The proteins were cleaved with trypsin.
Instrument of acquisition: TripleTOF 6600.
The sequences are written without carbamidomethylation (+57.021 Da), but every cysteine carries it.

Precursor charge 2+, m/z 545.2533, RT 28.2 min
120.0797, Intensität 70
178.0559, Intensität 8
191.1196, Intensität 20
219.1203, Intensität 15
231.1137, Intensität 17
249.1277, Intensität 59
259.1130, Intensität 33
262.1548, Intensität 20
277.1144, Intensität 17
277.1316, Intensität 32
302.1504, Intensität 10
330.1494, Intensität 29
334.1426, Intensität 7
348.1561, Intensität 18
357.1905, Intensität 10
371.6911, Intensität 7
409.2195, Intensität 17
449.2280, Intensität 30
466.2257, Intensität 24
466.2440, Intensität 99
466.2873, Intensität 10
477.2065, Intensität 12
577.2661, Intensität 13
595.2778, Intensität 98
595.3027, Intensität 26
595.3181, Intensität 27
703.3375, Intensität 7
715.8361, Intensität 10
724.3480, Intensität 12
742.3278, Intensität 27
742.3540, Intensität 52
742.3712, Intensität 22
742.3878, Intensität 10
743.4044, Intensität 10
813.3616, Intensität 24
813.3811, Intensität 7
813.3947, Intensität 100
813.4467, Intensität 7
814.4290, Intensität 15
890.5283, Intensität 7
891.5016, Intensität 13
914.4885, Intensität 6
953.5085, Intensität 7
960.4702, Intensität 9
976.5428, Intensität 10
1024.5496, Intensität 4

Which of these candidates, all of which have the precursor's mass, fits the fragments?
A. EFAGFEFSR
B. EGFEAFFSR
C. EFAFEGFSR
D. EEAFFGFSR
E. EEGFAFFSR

Pick C, EFAFEGFSR. Ion matches (b and y): 7 for A, 4 for B, 9 for C, 5 for D and 3 for E.

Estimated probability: 0.99
What each peak is: 262.15 (y2), 409.22 (y3), 466.24 (y4), 595.28 (y5), 742.35 (y6), 813.39 (y7), 960.47 (y8), 277.11 (b2), 348.16 (b3), 577.27 (y5-H2O), 724.35 (y6-H2O), 330.15 (b3-H2O), 477.21 (b4-H2O), 249.13 (a2), 334.14 (internal FEG), 120.08 (immonium F)